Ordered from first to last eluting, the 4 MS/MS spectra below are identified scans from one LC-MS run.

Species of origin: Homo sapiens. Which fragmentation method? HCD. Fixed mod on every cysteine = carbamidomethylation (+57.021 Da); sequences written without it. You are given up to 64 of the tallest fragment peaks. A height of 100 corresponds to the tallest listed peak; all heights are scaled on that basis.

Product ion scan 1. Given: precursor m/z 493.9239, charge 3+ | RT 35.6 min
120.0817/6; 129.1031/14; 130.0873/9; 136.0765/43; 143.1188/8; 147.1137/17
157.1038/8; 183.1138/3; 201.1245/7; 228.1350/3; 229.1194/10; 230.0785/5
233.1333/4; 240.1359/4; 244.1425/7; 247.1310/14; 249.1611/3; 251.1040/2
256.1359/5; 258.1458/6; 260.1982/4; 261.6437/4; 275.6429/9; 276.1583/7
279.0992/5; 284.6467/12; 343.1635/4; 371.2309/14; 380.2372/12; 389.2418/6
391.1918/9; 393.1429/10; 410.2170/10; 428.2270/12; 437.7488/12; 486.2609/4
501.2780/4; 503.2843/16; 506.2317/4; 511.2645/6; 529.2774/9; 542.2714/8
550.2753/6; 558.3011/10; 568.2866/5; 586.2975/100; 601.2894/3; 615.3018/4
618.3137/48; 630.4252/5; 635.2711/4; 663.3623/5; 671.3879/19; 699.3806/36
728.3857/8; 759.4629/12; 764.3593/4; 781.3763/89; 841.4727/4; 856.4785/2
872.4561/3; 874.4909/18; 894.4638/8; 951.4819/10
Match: RSPSTGLYDNLEK (confident, 99%)
Molecular formula: C63H102N18O23; Error: +9.0 ppm; Intensity explained: 75%
Peak annotations: 129.1031: y1-H2O+; 130.0873: y1-NH3+; 136.0765: imm. Y; 147.1137: y1+; 228.1350: int. NL; 230.0785: int. DN; 244.1425: b2+; 251.1040: int. YD-CO; 256.1359: b5-H2O++; 258.1458: y2-H2O+; 276.1583: y2+; 279.0992: int. YD; 284.6467: b6-H2O++; 343.1635: int. DNL; 371.2309: y3-H2O+; 389.2418: y3+; 391.1918: y6++; 393.1429: int. YDN; 410.2170: b4-H2O+; 428.2270: b4+; 486.2609: y4-NH3+; 501.2780: a5+; 503.2843: y4+; 511.2645: b5-H2O+; 529.2774: b5+; 558.3011: a6+; 568.2866: b6-H2O+; 586.2975: b6+; 601.2894: y5-NH3+; 618.3137: y5+; 671.3879: a7+; 699.3806: b7+; 764.3593: y6-NH3+; 781.3763: y6+; 894.4638: y7+; 951.4819: y8+

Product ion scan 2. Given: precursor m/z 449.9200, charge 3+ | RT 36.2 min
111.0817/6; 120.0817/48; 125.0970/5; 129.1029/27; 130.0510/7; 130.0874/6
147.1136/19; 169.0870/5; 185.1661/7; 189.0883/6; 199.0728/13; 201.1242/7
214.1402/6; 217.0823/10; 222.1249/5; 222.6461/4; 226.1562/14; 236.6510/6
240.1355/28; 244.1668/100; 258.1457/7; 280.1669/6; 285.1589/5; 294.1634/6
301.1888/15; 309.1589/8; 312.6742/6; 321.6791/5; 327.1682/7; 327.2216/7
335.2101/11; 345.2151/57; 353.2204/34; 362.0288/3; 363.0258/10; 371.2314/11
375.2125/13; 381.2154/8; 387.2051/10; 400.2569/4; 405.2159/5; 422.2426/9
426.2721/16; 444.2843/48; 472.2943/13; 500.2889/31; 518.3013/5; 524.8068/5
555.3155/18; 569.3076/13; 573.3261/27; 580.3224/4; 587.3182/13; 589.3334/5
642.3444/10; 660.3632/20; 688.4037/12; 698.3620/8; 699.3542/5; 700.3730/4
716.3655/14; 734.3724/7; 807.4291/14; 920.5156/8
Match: [Acetyl]-KEKIFSEVTPK (probable, 85%)
Molecular formula: C62H102N14O19; Error: -4.7 ppm; Intensity explained: 68%
Peak annotations: 120.0817: imm. F; 129.1029: y1-H2O+; 130.0874: y1-NH3+; 147.1136: y1+; 189.0883: int. SE-CO; 199.0728: int. SE-H2O; 201.1242: int. VT; 217.0823: int. SE; 222.6461: y4++; 226.1562: y2-H2O+; 240.1355: int. EK-H2O; 244.1668: y2+; 258.1457: int. EK; 321.6791: y6-H2O++; 345.2151: y3+; 353.2204: int. EKI-H2O; 371.2314: int. EKI; 400.2569: a3+; 426.2721: y4-H2O+; 444.2843: y4+; 518.3013: int. EKIF; 524.8068: y9++; 555.3155: y5-H2O+; 573.3261: y5+; 580.3224: y10-H2O++; 589.3334: y10++; 642.3444: y6-H2O+; 660.3632: y6+; 688.4037: b5+; 807.4291: y7+; 920.5156: y8+

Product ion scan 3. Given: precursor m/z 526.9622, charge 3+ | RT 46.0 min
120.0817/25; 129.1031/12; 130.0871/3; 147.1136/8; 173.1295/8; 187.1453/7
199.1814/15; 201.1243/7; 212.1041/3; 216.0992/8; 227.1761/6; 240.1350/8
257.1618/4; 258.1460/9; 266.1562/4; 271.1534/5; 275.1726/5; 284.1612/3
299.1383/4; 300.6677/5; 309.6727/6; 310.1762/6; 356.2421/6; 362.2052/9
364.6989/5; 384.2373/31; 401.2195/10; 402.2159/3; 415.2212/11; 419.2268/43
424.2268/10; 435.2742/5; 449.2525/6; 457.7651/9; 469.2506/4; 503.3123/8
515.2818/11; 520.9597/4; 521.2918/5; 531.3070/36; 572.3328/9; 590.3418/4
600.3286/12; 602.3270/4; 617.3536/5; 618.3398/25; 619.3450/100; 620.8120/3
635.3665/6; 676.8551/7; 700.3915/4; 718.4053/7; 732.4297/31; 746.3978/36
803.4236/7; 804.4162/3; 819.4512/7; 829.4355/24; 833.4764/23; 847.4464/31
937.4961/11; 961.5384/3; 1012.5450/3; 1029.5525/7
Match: RNLFSQTLSLGSQK (confident, 99%)
Molecular formula: C68H115N21O22; Error: +7.7 ppm; Intensity explained: 82%
Peak annotations: 120.0817: imm. F; 129.1031: y1-H2O+; 130.0871: y1-NH3+; 147.1136: y1+; 173.1295: int. LS-CO; 201.1243: int. LS; 216.0992: int. SQ; 257.1618: y2-H2O+; 258.1460: y2-NH3+; 266.1562: b4++; 271.1534: b2+; 275.1726: y2+; 300.6677: b5-H2O++; 309.6727: b5++; 310.1762: y6++; 356.2421: a3+; 362.2052: y3+; 364.6989: b6-H2O++; 384.2373: b3+; 401.2195: y4-H2O+; 415.2212: b7-H2O++; 419.2268: y4+; 424.2268: b7++; 503.3123: a4+; 515.2818: y5-NH3+; 520.9597: precursor-H2O+++; 521.2918: precursor-H2O+++ 13C; 531.3070: b4+; 590.3418: a5+; 600.3286: b5-H2O+; 618.3398: b5+; 619.3450: y6+; 718.4053: a6+; 732.4297: y7+; 746.3978: b6+; 819.4512: a7+; 829.4355: b7-H2O+; 833.4764: y8+; 847.4464: b7+; 961.5384: y9+; 1029.5525: b9-H2O+

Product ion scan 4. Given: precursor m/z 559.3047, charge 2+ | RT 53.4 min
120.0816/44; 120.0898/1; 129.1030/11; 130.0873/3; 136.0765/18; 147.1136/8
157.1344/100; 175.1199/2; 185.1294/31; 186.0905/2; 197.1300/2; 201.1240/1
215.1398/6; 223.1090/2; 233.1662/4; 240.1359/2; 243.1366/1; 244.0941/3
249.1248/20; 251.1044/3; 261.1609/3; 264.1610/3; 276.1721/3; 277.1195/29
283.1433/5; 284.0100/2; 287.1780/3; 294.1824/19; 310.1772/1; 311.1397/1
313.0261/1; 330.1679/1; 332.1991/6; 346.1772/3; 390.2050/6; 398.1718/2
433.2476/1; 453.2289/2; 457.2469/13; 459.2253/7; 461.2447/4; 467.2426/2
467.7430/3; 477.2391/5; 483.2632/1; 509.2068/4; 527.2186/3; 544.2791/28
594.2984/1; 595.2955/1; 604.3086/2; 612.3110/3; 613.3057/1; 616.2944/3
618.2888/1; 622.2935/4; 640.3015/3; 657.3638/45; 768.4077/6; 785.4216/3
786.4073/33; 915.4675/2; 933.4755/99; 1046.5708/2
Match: AIFEISYFK (confident, 99%)
Molecular formula: C56H80N10O14; Error: +8.3 ppm; Intensity explained: 88%
Peak annotations: 120.0816: imm. F; 129.1030: y1-H2O+; 130.0873: y1-NH3+; 136.0765: imm. Y; 147.1136: y1+; 157.1344: a2+; 185.1294: b2+; 201.1240: int. IS; 215.1398: int. EI-CO; 223.1090: int. SY-CO; 233.1662: int. IF-CO; 243.1366: int. EI; 249.1248: int. FE-CO; 251.1044: int. SY; 261.1609: int. IF; 276.1721: y2-H2O+; 277.1195: int. FE; 283.1433: int. YF-CO; 294.1824: y2+; 311.1397: int. YF; 330.1679: int. EIS; 332.1991: b3+; 390.2050: int. IFE; 398.1718: int. SYF; 433.2476: a4+; 457.2469: y3+; 461.2447: b4+; 467.2426: y7++; 477.2391: int. FEIS; 544.2791: y4+; 657.3638: y5+; 786.4073: y6+; 915.4675: y7-H2O+; 933.4755: y7+; 1046.5708: y8+